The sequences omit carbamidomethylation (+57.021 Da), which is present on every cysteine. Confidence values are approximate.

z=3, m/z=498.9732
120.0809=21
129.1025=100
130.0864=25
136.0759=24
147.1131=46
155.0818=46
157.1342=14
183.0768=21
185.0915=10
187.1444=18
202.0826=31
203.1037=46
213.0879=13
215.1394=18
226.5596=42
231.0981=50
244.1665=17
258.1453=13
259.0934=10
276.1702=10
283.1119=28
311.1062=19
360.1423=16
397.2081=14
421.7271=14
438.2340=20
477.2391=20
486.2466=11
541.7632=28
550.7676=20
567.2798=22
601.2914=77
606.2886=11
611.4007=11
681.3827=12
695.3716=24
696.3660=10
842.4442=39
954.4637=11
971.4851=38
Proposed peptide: RLVNKLVDEIAPK
Match confidence: good
Mods: none | Calculated mass: 1493.8930 Da | Mass error: +3.2 ppm | Share of listed intensity explained: 20% | Bonds covered: 3 of 12 | Species: Fervidobacterium pennivorans | Neutral mass: 1493.898 Da
Fragment annotation: 129.1025 [y1-H2O], 130.0864 [y1-NH3], 147.1131 [y1], 244.1665 [y2], 611.4007 [b5]

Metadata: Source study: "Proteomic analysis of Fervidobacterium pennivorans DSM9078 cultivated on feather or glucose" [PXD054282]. The sample originates from Fervidobacterium pennivorans DSM 9078. The sample: strain: DSM 9078; genome: CP003260. The digestion used trypsin. The data come from Orbitrap Exploris 480.